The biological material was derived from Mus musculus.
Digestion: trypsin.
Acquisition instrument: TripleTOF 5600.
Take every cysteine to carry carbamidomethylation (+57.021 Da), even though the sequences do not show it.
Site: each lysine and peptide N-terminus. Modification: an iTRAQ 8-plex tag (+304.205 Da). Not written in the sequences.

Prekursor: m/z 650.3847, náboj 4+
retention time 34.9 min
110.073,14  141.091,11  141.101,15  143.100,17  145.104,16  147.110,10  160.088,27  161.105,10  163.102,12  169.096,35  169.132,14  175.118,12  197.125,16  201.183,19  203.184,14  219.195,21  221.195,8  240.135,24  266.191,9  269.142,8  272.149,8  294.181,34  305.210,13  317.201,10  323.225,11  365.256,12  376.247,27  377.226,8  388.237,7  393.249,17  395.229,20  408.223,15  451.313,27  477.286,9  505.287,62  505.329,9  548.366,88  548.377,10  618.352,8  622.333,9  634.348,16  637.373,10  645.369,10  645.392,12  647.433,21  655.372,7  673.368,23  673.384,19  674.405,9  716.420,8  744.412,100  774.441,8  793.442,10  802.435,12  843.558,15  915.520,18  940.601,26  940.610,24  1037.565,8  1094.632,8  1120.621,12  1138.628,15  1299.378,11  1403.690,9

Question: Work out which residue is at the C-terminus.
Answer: Lysine [K].

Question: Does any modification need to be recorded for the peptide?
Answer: No reportable modification.

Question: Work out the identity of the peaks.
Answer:
| m/z | ion |
|---|---|
| 451.313 | y1 |
| 548.366 | y2 |
| 647.433 | y3 |
| 843.558 | y5 |
| 940.610 | y6 |
| 376.247 | b1 |
| 505.287 | b2 |
| 744.412 | b5 |
| 1138.628 | b9 |
| 655.372 | b4-H2O |
| 1120.621 | b9-H2O |
| 716.420 | a5 |
| 393.249 | internal PPVV |
| 408.223 | internal PAAPA |
| 305.210 | tag ion |

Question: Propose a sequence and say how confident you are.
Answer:
1. AEPAAPPVTPAAPALPPVVPK (confidence 99%)

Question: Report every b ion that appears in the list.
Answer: b1, b2, b5 and b9.

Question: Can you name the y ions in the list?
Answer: y1, y2, y3, y5 and y6.

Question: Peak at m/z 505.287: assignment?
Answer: m/z: 505.287 | Ion: b2 | Description: the first 2 residues (AE), charge 1+